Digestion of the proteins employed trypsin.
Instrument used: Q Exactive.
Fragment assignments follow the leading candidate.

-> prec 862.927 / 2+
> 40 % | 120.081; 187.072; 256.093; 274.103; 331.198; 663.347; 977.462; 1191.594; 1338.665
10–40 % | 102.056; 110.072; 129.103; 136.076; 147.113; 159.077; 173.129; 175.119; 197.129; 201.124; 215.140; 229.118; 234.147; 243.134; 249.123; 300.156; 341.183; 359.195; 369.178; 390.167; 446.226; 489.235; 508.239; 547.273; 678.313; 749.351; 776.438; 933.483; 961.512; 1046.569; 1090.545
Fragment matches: [(147.113, "y1"), (234.147, "y2"), (331.198, "y3"), (446.226, "y4"), (547.273, "y5"), (678.313, "y6"), (749.351, "y7"), (977.462, "y9"), (489.235, "y9^2+"), (1090.545, "y10"), (1191.594, "y11"), (1338.665, "y12"), (187.072, "b2"), (274.103, "b3"), (129.103, "y1-18"), (256.093, "b3-18"), (369.178, "b4-18"), (159.077, "a2"), (173.129, "int. SL-28"), (197.129, "int. TL-18"), (201.124, "int. SL"), (215.140, "int. TL"), (229.118, "int. LD"), (249.123, "int. FT"), (300.156, "int. DLA"), (102.056, "E immonium"), (120.081, "F immonium")]
First choice: GESLFTLDLAMTDPSK (prob. 50%); else GESIFTLDLAMTDPSK (prob. 50%)
Precursor neutral mass: 1723.839 Da